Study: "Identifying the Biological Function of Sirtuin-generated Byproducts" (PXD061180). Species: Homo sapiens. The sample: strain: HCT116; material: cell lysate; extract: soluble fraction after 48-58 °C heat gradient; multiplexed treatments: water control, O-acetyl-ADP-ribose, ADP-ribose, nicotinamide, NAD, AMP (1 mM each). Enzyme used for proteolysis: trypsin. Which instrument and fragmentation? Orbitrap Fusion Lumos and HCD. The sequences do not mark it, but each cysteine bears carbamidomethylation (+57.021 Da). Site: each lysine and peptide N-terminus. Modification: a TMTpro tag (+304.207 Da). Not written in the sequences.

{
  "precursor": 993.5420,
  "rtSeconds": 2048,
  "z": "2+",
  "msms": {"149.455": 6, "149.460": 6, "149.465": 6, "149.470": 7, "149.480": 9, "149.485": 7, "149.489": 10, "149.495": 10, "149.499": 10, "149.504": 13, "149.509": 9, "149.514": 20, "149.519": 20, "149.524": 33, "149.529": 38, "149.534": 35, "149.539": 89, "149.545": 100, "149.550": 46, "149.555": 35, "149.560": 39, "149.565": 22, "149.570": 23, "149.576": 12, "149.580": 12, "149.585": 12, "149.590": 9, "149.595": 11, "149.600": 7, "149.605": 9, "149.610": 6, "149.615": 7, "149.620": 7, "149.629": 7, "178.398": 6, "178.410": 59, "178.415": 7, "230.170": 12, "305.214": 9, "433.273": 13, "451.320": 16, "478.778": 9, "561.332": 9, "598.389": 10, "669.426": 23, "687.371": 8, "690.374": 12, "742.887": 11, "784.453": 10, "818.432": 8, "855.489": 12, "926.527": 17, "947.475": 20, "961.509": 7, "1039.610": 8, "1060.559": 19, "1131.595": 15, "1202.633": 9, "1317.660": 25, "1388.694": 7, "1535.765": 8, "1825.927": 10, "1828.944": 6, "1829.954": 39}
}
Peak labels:
ion	m/z
y1	451.320
y2	598.389
y3	669.426
y4	784.453
y5	855.489
y6	926.527
y7	1039.610
b1	433.273
b2	561.332
b3	690.374
b4	818.432
b5	947.475
b6	1060.559
b7	1131.595
b8	1202.633
b9	1317.660
b10	1388.694
b11	1535.765
cleaved tag	305.214
Candidate peptides:
* QQEQELAADAFK (firm, 99%)
Modifications: only the fixed ones | Molecular formula: C75[13C]14H142N18[15N]4O28 | Calculated mass: 1985.0715 Da | Error: -1.0 ppm | Bonds covered: 11 of 11 | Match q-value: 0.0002 | Protein: Glucosidase 2 subunit beta (PRKCSH, P14314) | Position in protein: 208-219 | Precursor neutral mass: 1985.069 Da